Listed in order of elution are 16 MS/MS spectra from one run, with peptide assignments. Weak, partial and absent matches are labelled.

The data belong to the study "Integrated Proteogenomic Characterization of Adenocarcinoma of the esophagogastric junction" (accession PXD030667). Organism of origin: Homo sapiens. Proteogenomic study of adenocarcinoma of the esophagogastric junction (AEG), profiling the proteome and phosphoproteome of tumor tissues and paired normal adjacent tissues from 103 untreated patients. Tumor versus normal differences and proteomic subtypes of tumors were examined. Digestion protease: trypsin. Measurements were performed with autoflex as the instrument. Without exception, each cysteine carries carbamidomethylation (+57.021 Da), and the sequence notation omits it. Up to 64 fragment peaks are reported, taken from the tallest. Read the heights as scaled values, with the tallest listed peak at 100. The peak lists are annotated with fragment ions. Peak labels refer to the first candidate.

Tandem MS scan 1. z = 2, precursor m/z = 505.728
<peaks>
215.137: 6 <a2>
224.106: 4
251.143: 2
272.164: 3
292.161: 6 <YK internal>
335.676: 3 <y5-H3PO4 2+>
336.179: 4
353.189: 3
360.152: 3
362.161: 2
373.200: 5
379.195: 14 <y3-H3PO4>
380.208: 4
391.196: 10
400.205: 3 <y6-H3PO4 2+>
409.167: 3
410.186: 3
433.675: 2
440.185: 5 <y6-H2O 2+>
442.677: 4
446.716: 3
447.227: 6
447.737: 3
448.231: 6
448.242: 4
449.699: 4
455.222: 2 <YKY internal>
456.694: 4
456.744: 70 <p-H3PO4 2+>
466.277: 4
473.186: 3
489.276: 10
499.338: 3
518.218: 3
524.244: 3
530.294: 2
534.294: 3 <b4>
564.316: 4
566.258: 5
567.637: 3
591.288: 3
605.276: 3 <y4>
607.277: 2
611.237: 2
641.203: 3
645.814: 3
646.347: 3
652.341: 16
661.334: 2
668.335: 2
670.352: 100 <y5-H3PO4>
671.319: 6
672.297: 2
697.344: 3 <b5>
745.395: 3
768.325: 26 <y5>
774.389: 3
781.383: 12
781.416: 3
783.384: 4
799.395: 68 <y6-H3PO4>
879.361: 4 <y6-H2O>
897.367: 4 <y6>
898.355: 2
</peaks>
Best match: LEYKYS[Phospho]K, 0.85
Chemical formula: C44H68N9O16P
Calculated mass: 1009.4522 Da
Cleavages seen: 5 of 6
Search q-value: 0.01
Stretches of unproven order: S6-K7

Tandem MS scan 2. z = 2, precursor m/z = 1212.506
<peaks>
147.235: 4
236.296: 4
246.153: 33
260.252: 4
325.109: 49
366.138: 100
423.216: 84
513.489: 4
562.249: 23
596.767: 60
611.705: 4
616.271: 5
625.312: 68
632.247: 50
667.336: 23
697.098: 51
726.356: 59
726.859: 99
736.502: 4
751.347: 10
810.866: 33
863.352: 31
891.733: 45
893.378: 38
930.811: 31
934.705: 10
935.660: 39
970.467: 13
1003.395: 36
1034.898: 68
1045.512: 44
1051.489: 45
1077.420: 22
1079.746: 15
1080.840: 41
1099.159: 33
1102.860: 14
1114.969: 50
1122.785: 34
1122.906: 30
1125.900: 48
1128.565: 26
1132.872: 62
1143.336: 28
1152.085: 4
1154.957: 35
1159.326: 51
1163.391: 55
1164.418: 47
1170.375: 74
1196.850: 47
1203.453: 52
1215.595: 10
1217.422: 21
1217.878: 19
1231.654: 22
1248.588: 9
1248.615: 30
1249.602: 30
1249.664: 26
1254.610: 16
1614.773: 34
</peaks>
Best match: no confident match

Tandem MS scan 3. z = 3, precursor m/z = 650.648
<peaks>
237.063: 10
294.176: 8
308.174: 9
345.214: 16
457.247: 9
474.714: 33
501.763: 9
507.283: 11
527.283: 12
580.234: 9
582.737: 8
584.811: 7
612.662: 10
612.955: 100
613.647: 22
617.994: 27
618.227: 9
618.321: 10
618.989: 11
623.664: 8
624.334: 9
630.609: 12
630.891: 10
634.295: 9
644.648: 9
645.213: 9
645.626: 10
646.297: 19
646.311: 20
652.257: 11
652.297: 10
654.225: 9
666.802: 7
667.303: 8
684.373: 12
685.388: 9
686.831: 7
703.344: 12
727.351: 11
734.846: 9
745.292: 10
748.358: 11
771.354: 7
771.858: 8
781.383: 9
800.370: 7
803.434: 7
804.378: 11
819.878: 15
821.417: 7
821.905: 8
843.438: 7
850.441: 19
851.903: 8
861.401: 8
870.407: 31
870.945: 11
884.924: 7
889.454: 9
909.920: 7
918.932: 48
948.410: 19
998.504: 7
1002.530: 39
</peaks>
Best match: unidentified

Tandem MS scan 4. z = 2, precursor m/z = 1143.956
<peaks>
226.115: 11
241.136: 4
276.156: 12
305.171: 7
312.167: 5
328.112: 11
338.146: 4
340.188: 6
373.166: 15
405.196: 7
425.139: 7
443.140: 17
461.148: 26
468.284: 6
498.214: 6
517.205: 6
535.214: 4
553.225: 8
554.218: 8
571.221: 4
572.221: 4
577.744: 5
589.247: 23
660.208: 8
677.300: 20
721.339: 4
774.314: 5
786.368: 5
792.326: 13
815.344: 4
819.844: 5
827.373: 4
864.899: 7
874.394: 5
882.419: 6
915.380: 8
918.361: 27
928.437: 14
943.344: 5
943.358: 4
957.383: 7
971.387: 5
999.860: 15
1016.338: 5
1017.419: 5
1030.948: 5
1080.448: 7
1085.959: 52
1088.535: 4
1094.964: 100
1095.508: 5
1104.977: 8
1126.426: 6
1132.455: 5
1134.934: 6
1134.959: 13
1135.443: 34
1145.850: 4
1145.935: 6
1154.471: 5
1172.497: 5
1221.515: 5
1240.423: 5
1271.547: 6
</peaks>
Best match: none found

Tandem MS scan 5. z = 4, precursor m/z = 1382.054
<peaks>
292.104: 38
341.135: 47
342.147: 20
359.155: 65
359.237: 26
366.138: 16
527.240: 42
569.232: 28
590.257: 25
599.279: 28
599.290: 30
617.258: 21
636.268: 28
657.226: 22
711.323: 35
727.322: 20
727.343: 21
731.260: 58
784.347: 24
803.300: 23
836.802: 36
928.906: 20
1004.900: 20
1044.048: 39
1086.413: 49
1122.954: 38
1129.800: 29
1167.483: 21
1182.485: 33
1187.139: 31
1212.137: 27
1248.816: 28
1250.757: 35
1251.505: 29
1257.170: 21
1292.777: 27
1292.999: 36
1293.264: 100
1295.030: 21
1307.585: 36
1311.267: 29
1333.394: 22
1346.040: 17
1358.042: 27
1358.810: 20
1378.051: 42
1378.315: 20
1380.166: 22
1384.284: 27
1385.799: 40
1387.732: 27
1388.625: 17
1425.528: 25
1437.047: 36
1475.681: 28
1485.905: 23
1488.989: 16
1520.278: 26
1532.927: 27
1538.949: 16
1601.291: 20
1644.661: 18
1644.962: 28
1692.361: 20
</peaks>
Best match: no peptide assigned

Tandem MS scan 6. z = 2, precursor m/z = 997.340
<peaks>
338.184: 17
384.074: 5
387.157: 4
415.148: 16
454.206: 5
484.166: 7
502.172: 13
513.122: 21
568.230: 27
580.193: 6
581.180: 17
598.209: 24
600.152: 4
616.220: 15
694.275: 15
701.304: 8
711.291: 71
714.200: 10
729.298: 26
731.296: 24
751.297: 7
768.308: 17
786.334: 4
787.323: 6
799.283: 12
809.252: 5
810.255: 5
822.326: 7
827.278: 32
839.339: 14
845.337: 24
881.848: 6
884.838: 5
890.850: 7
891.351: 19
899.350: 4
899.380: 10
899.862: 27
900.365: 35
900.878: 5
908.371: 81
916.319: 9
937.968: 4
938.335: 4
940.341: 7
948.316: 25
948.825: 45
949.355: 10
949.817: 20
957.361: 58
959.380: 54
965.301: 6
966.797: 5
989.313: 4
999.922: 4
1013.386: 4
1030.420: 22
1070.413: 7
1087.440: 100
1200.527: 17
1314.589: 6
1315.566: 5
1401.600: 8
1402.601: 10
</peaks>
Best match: none found

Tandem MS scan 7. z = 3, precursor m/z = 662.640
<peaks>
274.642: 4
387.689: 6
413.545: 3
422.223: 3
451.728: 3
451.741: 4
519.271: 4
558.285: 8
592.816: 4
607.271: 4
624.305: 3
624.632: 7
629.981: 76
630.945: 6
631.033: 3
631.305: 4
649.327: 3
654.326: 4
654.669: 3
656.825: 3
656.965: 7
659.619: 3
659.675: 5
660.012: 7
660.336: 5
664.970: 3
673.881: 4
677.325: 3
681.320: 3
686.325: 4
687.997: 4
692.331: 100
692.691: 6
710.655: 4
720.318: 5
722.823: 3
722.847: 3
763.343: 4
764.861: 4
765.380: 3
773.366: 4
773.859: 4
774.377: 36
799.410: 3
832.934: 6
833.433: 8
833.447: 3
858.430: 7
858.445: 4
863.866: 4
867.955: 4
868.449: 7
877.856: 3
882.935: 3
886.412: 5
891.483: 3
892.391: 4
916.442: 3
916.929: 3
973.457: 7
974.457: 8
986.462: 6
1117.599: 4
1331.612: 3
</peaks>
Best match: none found

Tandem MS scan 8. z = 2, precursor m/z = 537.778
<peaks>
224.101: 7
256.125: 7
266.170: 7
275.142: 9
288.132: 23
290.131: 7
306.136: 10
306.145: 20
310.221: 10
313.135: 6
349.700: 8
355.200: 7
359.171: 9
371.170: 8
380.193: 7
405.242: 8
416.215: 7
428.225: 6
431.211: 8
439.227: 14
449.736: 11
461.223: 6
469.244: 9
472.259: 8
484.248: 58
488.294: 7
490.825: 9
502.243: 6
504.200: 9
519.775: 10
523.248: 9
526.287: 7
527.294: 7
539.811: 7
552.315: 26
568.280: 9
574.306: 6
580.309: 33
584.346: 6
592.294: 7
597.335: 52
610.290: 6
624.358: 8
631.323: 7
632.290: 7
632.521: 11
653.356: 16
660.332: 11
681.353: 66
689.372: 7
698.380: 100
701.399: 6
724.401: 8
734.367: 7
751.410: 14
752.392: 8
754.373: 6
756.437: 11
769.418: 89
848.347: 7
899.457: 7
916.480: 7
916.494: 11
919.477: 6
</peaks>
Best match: unassigned

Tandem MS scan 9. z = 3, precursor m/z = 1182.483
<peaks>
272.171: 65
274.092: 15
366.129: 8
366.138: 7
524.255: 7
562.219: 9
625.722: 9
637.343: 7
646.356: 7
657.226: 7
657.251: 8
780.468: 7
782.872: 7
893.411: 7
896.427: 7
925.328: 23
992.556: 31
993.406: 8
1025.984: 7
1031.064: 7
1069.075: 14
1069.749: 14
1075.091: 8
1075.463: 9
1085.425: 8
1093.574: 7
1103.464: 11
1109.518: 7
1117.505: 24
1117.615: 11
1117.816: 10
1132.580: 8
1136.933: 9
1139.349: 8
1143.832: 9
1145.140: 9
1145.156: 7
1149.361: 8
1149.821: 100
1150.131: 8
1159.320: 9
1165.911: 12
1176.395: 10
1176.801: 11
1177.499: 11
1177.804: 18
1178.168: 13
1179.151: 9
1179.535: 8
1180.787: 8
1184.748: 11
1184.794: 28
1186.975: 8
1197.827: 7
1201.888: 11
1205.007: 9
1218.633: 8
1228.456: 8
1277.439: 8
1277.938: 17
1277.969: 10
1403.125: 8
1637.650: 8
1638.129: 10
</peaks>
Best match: no reliable match

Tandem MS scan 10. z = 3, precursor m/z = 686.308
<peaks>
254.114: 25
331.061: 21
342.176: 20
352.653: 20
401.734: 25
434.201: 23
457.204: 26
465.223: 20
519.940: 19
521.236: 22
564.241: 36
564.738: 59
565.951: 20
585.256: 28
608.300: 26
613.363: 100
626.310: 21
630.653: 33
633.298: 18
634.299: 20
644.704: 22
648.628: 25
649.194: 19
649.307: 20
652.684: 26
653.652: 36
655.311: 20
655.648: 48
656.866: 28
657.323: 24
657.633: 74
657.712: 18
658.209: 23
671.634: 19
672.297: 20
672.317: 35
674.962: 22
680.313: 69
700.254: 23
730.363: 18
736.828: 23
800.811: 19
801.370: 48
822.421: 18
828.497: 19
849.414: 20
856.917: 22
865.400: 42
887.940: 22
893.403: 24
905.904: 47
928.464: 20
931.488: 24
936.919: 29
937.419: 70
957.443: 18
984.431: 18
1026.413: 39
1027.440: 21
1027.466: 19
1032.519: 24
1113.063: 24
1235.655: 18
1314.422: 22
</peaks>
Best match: unassigned

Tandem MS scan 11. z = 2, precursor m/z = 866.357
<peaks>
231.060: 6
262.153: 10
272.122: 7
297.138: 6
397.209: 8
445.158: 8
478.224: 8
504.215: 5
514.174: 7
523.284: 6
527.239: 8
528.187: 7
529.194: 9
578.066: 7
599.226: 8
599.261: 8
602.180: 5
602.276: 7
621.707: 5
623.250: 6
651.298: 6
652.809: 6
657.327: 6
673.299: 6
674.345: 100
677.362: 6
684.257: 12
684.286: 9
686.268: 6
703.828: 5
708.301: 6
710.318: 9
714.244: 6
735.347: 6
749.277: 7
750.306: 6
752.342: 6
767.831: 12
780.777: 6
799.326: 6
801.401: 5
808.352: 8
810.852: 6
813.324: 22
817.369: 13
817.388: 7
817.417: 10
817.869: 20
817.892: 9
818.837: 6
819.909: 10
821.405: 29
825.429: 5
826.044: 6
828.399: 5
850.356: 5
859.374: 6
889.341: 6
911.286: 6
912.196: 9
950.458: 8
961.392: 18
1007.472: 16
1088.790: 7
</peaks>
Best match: no confident match

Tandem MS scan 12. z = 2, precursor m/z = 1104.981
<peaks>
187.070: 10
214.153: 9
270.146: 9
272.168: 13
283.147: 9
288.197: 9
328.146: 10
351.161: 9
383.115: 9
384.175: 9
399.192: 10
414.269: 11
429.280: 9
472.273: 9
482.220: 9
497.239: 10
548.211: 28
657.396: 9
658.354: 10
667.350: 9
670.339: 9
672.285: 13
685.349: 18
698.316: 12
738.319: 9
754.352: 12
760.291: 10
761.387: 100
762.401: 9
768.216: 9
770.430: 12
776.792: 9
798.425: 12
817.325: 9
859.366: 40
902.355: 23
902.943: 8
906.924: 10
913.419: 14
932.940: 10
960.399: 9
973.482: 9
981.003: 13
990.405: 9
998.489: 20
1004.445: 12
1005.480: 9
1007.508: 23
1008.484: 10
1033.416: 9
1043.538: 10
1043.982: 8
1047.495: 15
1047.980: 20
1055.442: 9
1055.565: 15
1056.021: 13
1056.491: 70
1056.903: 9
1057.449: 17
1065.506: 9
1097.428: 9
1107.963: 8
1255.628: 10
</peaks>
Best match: no confident match

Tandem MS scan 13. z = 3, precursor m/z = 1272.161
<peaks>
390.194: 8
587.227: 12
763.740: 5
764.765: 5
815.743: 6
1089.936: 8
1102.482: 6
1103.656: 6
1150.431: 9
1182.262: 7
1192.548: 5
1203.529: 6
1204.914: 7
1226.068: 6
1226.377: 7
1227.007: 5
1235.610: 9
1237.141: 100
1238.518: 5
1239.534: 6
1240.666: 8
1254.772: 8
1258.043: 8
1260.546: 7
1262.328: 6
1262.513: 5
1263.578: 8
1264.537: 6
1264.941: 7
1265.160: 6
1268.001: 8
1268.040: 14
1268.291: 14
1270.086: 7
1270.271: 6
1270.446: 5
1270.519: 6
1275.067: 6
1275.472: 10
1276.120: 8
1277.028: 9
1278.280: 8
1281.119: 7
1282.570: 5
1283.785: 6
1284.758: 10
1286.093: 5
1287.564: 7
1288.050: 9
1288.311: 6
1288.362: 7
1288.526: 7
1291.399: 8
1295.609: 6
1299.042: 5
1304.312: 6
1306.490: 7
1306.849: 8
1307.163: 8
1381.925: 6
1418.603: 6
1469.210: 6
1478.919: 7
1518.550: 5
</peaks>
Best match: unidentified

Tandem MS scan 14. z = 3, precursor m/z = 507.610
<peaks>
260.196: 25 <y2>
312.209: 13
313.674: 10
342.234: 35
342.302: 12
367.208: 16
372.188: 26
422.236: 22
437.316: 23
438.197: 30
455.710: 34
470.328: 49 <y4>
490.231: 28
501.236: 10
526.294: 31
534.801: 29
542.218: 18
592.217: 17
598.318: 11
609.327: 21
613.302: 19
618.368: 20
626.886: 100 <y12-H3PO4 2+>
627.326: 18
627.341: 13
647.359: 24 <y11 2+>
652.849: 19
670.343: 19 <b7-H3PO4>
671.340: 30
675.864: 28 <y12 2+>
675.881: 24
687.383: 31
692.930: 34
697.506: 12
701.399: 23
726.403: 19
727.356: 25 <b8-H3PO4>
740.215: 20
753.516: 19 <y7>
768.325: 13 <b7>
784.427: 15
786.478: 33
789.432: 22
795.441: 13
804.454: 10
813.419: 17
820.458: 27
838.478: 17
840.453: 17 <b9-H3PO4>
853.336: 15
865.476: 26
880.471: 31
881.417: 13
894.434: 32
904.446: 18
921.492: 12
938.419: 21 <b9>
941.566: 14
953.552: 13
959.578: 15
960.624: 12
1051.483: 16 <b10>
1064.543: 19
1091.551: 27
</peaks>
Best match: GLGVHHS[Phospho]GILPILK, 0.80

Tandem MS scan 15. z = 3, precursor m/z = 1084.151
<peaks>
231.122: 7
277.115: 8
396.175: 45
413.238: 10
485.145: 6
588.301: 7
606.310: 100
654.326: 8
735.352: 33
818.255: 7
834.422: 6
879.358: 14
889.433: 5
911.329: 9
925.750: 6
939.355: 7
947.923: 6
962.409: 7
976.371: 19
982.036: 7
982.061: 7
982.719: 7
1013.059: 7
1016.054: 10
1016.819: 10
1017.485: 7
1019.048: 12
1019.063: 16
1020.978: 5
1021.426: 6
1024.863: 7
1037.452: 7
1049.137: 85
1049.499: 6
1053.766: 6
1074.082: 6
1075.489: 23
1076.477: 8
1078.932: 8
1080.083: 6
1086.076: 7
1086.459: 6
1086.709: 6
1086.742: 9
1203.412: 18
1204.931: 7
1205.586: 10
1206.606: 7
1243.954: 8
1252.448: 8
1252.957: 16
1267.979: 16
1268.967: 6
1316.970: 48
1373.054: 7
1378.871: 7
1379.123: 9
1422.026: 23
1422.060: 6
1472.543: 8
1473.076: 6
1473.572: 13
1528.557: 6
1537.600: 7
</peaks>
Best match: unidentified

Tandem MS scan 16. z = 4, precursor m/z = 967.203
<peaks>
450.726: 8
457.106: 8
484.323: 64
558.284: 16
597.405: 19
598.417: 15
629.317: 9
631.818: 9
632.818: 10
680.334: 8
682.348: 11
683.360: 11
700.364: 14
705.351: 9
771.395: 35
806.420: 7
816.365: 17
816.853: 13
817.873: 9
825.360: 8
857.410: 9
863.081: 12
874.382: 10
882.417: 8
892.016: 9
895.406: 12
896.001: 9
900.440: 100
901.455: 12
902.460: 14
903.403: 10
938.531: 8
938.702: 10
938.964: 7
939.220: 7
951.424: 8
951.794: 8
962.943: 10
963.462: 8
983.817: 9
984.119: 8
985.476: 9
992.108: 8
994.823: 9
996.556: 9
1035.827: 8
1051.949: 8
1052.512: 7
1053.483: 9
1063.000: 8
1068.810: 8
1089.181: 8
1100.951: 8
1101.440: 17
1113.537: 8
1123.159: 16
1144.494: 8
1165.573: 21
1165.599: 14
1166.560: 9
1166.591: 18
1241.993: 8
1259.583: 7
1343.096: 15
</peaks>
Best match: not identified